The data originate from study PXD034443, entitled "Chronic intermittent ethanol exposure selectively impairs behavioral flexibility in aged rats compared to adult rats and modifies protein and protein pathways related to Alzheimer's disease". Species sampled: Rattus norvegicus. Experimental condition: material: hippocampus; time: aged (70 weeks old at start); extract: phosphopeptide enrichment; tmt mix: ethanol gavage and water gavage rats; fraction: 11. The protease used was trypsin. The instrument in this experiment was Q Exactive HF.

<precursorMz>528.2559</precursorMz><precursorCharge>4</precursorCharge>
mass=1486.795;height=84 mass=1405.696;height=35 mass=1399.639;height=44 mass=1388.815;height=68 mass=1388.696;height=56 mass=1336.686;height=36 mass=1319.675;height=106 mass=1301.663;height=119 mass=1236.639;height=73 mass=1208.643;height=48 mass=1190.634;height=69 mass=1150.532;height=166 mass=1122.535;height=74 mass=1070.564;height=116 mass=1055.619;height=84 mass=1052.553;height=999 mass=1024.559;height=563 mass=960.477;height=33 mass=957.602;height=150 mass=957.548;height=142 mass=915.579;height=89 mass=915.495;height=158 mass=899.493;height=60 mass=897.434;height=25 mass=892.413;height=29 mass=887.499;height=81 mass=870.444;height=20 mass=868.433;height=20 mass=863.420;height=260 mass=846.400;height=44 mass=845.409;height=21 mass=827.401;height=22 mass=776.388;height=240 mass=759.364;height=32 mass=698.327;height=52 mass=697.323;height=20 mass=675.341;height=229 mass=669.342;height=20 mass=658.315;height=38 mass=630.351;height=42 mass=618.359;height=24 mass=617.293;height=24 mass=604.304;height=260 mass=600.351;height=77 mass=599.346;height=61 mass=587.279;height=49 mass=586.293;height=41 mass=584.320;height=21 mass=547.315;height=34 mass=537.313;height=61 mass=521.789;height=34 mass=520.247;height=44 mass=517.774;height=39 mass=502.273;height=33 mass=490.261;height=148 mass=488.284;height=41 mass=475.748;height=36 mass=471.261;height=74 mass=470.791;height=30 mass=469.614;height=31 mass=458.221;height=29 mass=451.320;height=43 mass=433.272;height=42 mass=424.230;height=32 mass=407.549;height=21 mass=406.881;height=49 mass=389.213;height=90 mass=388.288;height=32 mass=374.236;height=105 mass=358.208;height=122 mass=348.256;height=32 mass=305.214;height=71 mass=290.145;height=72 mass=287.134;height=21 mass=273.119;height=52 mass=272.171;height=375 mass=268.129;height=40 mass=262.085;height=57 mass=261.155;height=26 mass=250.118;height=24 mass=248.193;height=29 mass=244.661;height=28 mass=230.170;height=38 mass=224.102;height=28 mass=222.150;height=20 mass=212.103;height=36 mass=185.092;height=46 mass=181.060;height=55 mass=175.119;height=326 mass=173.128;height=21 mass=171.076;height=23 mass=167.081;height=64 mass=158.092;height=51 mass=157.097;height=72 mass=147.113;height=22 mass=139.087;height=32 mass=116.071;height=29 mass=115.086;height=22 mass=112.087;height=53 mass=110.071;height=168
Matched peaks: 175.119 (y1) | 290.145 (y2) | 389.213 (y3) | 490.261 (y4) | 604.304 (y5) | 675.341 (y6) | 776.388 (y7) | 863.420 (y8) | 960.477 (y9) | 433.272 (b1) | 547.315 (b2) | 1150.532 (b6) | 158.092 (y1-17) | 273.119 (y2-17) | 586.293 (y5-18) | 587.279 (y5-17) | 658.315 (y6-17) | 759.364 (y7-17) | 845.409 (y8-18) | 846.400 (y8-17) | 630.351 (b3-98) | 915.495 (b5-98) | 1052.553 (b6-98) | 1236.639 (b8-98) | 669.342 (b9-98^2) | 1122.535 (a6) | 157.097 (internal-PS-28) | 167.081 (internal-PS-18) | 185.092 (internal-PS) | 287.134 (internal-TAN) | 110.071 (H immonium) | 112.087 (R-17 immonium) | 305.214 (tag ion)
Candidate: [TMTpro]-QNT[Phospho]REHPSTANTVDR
Probability correct: 99%
Could also be: none
PTMs: a TMTpro tag on the N-terminus and phosphorylation on T3; Monoisotopic mass: 2108.9925 Da; Precursor mass error: +0.9 ppm; Intensity explained: 50%; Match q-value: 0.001; Protein's organism: Rattus norvegicus; Observed mass: 2108.994 Da